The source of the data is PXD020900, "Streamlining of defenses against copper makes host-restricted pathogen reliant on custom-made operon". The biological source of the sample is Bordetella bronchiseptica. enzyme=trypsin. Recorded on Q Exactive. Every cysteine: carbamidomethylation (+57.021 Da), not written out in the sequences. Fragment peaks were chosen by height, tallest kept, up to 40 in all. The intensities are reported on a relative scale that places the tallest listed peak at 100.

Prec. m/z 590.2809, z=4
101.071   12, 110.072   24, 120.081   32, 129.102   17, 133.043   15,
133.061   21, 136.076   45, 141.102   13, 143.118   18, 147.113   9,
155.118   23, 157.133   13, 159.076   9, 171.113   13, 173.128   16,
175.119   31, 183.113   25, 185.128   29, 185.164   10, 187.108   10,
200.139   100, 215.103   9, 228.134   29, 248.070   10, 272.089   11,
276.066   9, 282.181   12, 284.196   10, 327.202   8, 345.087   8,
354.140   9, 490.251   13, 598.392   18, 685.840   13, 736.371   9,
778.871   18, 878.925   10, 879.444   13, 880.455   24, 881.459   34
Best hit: NLVDCSIADYLDKDEFRER (0.90)
Mods: only the fixed ones; Mass error: -0.5 ppm; Matched intensity: 54%; Bond coverage: 8 of 18; Protein's organism: Bordetella bronchiseptica; Observed mass: 2357.094 Da; Order not fixed by the main ion series: N1-L2, D4-C5, S6-I7, A8-D9, Y10-D12, K13-D14, E15-E18
Marked peaks:
y1: 175.119
y5: 736.371
y7(2+): 490.251
y10(2+): 685.840
y12(2+): 778.871
y14(2+): 878.925
b2: 228.134
b3: 327.202
a2: 200.139
int IA-28: 157.133
int IA: 185.128
int VD-28: 187.108
int VD: 215.103
int CS: 248.070
int DC: 276.066
imm. F: 120.081
imm. C(cam): 133.043
imm. Y: 136.076